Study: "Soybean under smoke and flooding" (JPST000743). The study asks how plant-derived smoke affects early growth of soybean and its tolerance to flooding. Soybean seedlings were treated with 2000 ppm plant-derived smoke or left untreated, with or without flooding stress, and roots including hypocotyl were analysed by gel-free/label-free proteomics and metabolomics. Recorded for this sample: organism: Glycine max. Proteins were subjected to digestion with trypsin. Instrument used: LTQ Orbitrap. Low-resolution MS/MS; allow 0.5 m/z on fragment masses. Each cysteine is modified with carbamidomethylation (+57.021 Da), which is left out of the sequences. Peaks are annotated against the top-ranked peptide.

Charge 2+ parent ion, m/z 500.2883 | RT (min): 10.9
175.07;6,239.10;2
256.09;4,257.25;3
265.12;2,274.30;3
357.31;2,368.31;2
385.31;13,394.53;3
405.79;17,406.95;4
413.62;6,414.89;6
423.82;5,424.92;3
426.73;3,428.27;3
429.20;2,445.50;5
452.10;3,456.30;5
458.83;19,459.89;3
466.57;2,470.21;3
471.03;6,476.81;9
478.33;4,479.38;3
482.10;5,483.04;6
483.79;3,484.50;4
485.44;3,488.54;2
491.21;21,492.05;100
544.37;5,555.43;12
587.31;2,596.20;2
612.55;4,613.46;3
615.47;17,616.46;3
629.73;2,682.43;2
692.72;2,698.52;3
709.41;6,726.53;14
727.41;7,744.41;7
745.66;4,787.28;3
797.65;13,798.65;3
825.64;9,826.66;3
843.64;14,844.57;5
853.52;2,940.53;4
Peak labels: y1 175.07, y2 274.30, a3 357.31, b3-NH3 368.31, b3 385.31, y4 445.50, b4 456.30, precursor-H2O 2+ 491.21, y5 544.37, b5 555.43, b6 612.55, y6 615.47, y6 iso1 616.46, b7-NH3 709.41, b7 726.53, y7 744.41, a8 797.65, b8 825.64, y8 843.64, y8 iso1 844.57
Proposed peptide: RVEAVGNVR
Probability: 99%
Theoretical neutral mass: 998.5621 Da
Mass error: -0.1 ppm
Cleavages seen: 8 of 8
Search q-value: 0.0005
Observed mass: 998.562 Da
Order not shown by the fragments: none